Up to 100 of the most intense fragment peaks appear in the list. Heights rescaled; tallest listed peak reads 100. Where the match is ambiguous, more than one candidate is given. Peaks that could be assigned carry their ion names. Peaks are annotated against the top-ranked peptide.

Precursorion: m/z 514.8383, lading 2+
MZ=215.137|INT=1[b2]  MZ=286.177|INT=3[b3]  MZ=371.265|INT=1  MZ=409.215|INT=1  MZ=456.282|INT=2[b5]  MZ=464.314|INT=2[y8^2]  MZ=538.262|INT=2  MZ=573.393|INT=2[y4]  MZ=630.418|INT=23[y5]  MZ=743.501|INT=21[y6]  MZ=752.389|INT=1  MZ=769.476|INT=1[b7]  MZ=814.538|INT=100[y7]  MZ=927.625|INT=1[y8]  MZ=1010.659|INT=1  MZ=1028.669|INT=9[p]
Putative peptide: TIAIGK[hydroxyisobutyryl]VLK 85% or anything else 15%
Molecular formula: C48H89N11O13 | Precursor error: -2.0 ppm | Share of listed intensity explained: 96% | Measured neutral mass: 1027.662 Da | Order taken from the database: K6-V7, L8-K9

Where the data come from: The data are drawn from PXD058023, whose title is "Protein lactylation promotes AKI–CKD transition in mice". The sample was obtained from Mus musculus. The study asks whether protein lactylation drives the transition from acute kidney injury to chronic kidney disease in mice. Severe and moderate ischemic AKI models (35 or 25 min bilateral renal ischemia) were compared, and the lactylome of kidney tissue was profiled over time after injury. The sample: material: kidney. Protein cleavage by trypsin. These spectra were measured on timsTOF Pro. Fragment peaks have been charge-reduced to 1+ wherever their charge could be determined.